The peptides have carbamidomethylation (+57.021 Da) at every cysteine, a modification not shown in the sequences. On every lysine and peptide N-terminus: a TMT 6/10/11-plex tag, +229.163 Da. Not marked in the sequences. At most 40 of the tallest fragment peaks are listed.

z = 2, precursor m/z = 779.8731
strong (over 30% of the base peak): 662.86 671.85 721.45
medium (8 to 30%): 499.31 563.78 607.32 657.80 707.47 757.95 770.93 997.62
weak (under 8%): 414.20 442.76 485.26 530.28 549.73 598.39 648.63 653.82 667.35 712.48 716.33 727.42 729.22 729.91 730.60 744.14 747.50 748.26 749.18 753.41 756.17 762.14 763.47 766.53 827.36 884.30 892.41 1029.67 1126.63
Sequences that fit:
1. GQDHCGIESEVV (confidence 0.99)
Monoisotopic mass: 1557.7296 Da; Share of listed intensity explained: 75%; Cleavages seen: 9 of 11; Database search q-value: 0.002; Specificity: one end was not made by the enzyme
Peak annotations:
mz,ion
442.76,b6^2
499.31,b7^2
530.28,b3
563.78,b8^2 or y10-H2O^2
607.32,b9^2
662.86,b10-H2O^2
667.35,b4
671.85,b10^2
721.45,b11^2
770.93,p-H2O^2
827.36,b5
997.62,b7
1126.63,b8

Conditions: The sample is from Homo sapiens. Sample conditions: material: bronchoalveolar lavage fluid supernatant; mixed groups: active TB pretreatment and end of treatment in one TMT set; extract: albumin and IgG depleted, C18 StageTip fractionated peptides; fraction: fraction 1. Enzyme used for proteolysis: trypsin. These are CID spectra acquired on Orbitrap Fusion Lumos. Fragment tolerance: 0.5 m/z.